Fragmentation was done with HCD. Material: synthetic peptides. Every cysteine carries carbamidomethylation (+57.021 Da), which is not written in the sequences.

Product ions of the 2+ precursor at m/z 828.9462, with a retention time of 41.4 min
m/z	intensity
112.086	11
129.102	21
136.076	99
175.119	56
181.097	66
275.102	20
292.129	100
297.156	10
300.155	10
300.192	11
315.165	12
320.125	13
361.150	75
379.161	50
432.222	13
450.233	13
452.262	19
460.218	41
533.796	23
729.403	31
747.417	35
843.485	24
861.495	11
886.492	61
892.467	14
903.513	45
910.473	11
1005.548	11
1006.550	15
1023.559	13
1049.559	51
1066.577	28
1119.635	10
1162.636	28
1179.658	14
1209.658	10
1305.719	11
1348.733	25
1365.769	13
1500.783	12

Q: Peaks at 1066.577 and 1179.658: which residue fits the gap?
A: The match is leucine or isoleucine (L/I): gap 113.081, residue mass 113.084.

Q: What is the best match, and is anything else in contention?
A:
#1 YQSVIYPFLSQRR [0.99]

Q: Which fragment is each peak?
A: 292.13 (b2); 136.08 (Imm-Y); 361.15 (b3-H2O); 886.49 (y7-NH3); 175.12 (y1); 1049.56 (y8-NH3); 379.16 (b3); 903.51 (y7); 460.22 (b4-H2O); 747.42 (y12++); 729.40 (PFLSQR internal); 1162.64 (y9-NH3); 1066.58 (y8); 1348.73 (y11-NH3); 533.80 (y8++); 275.10 (b2-NH3); 452.26 (y7++); 1179.66 (y9); 1365.77 (y11); 315.17 (QSV internal); 300.19 (SVI internal); 112.09 (Imm-R-NH3); 297.16 (QSV-H2O internal)

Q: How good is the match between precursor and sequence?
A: The expected m/z is 828.9465, making the error -0.3 ppm.

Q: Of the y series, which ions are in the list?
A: y1, y7, y8, y9, y11 and y12.

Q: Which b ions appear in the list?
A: b2 and b3.

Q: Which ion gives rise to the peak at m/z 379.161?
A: At m/z 379.161: b3, corresponding to the first 3 residues (YQS), charge 1+.